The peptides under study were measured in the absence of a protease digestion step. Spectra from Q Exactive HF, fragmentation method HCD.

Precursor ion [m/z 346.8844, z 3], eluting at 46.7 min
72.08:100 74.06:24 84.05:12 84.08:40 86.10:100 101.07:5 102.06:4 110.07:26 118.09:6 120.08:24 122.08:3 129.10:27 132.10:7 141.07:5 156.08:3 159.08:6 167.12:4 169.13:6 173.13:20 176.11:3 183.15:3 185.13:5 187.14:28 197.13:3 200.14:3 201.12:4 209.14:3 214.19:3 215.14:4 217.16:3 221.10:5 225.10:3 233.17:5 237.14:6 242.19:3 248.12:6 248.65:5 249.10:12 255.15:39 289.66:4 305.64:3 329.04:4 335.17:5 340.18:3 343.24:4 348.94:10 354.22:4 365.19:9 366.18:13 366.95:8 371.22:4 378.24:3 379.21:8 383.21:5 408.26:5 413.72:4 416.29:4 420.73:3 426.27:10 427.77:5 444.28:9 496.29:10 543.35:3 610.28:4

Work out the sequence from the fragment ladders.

The precursor, m/z 346.8844 with charge state 3+, has neutral mass 1037.631 Da.

y series, C-terminal residue first, counted from water plus a proton (19.018):
y1 118.09: +99.07 = V
y2 255.15: +137.06 = H
y3 383.21: +128.06 = Q
y4 496.29: +113.08 = L/I
Subtract the last y ion from the whole peptide (MH+): 542.35 = a gap (residues unknown)

b-ion series, N-terminus onward, starting at 1.007 (a proton):
b2 242.19: +241.18 = a gap that may be K + L/I (this step gives no order)
b3 343.24: +101.05 = T
b4 444.28: +101.04 = T
b5 543.35: +99.07 = V

Result: {241.18}TTVLQHV, incomplete where a mass is shown. L stands for leucine or isoleucine, which have the same mass.

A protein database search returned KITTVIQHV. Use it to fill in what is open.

- KI: calculated 241.179, observed 241.18
Calculated mass 1037.623 Da; observed 1037.631 Da.

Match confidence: 99%
Ions assigned:
  118.09 y1+
  255.15 y2+
  383.21 y3+
  496.29 y4+
  248.65 y4++
  242.19 b2+
  343.24 b3+
  444.28 b4+
  543.35 b5+
  237.14 y2-H2O+
  365.19 y3-H2O+
  366.18 y3-NH3+
  426.27 b4-H2O+
  214.19 a2+
  416.29 a4+
  173.13 TV-CO internal
  187.14 IT-CO internal
  197.13 IT-H2O internal
  201.12 TV internal
  215.14 IT internal
  379.21 IQH internal
  72.08 immonium V
  74.06 immonium T
  84.05 immonium Q-NH3
  84.08 immonium K-NH3
  86.10 immonium L/I
  101.07 immonium Q
  110.07 immonium H